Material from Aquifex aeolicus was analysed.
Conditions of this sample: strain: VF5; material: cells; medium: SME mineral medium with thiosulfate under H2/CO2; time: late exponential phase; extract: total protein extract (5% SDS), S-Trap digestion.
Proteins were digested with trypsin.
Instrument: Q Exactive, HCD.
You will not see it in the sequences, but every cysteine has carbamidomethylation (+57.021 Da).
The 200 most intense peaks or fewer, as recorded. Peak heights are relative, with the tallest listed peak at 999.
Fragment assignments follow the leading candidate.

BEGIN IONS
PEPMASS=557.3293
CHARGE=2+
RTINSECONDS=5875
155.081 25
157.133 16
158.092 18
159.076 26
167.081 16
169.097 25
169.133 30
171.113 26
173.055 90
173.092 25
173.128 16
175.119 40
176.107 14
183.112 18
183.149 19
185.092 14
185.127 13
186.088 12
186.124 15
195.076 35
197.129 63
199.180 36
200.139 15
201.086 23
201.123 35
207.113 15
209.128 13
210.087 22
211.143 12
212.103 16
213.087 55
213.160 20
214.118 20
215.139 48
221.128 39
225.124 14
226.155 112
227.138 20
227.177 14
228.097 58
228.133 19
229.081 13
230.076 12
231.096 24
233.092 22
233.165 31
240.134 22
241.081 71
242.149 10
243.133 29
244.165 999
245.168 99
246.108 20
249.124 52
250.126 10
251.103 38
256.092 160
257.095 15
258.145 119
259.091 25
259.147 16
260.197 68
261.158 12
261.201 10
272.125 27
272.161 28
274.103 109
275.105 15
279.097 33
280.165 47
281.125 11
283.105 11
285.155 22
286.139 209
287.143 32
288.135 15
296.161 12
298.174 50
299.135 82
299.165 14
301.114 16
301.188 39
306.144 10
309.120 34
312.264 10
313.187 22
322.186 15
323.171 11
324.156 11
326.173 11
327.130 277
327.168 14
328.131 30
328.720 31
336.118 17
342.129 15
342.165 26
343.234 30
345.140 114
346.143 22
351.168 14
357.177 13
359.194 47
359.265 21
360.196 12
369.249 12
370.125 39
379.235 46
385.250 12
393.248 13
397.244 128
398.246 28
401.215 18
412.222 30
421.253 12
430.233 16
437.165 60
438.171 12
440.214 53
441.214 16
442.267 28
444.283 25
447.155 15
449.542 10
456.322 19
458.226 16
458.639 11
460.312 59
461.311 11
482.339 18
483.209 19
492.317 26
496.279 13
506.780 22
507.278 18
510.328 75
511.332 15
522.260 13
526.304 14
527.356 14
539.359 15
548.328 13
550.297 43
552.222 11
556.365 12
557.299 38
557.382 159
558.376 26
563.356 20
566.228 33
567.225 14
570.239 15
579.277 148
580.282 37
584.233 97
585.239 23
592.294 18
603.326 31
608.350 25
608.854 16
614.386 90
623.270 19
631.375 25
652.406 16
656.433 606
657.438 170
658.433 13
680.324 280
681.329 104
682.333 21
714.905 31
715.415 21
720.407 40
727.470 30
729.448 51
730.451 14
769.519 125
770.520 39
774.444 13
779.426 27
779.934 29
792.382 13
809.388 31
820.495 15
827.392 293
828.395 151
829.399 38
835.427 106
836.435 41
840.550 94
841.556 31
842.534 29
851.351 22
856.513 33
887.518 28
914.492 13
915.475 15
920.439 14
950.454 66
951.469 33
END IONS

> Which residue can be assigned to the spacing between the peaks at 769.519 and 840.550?
The match is alanine (A): gap 71.031, residue mass 71.037.

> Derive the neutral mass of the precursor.
Neutral mass = 2 × (m/z − 1.00728) = 1112.644 Da.

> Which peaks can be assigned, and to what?
260.197 y2, 359.265 y3, 460.312 y4, 656.433 y6, 328.720 y6^2, 769.519 y7, 840.550 y8, 173.055 b2, 274.103 b3, 345.140 b4, 458.226 b5, 256.092 b3-18, 327.130 b4-18, 440.214 b5-18, 246.108 a3, 548.328 prec-18^2, 280.165 internal-PVT-18, 298.174 internal-PVT, 397.244 internal-PVTV, 510.328 internal-PVTVI, 257.095 b3-18+i, 261.201 y2+i, 275.105 b3+i, 328.131 b4-18+i, 346.143 b4+i, 398.246 internal-PVTV+i, 441.214 b5-18+i, 461.311 y4+i, 511.332 internal-PVTVI+i, 657.438 y6+i, 770.520 y7+i, 841.556 y8+i

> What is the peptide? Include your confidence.
DGTAIPVTVIK (prob. 99%)
Probably co-isolated: DGLFTGYDPK (2+), giving 244.165 y2, 286.139 b3, 359.194 y3, 579.277 y5, 680.324 y6, 827.392 y7